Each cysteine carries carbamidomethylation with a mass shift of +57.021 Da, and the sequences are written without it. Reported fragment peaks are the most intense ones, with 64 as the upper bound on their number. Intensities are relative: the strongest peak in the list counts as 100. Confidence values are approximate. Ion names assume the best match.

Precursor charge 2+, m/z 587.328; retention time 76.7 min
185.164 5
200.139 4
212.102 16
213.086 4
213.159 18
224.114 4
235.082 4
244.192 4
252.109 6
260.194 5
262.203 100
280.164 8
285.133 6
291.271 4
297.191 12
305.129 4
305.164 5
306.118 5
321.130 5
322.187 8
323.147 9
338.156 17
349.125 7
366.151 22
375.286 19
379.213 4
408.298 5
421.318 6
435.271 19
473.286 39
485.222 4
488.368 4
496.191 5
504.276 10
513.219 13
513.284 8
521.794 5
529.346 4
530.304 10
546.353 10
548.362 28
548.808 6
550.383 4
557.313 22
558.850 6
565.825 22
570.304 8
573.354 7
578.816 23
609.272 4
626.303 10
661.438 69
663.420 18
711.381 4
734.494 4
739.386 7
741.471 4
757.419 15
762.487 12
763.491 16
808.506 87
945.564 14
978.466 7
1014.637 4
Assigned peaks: {"322.19": "y2 +FR", "435.27": "y3 +L", "661.44": "y5 +LI", "808.51": "y6 +F", "945.56": "y7 +H", "473.29": "y7(2+)", "530.30": "y8(2+) +N", "366.15": "b3 +(carb)-ANH", "513.22": "b4 +F", "626.30": "b5 +L", "739.39": "b6 +I", "305.16": "y2-NH3", "521.79": "y8-NH3(2+)", "349.13": "b3-NH3", "496.19": "b4-NH3", "609.27": "b5-NH3", "338.16": "a3", "485.22": "a4", "578.82": "parent-NH3(2+)", "224.11": "NH-CO internal", "252.11": "NH internal", "285.13": "HF internal"}
Candidates:
1. (carb)-ANHFLILFR: almost certain, 99%
Elemental formula: C56H84N16O12
Calculated mass: 1172.6455 Da
Backbone bonds with an ion: 7 of 8
Protein's organism: Homo sapiens
Measured neutral mass: 1172.641 Da

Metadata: Sample source (organism): Homo sapiens. Proteins were subjected to digestion with trypsin. Fragmentation = HCD.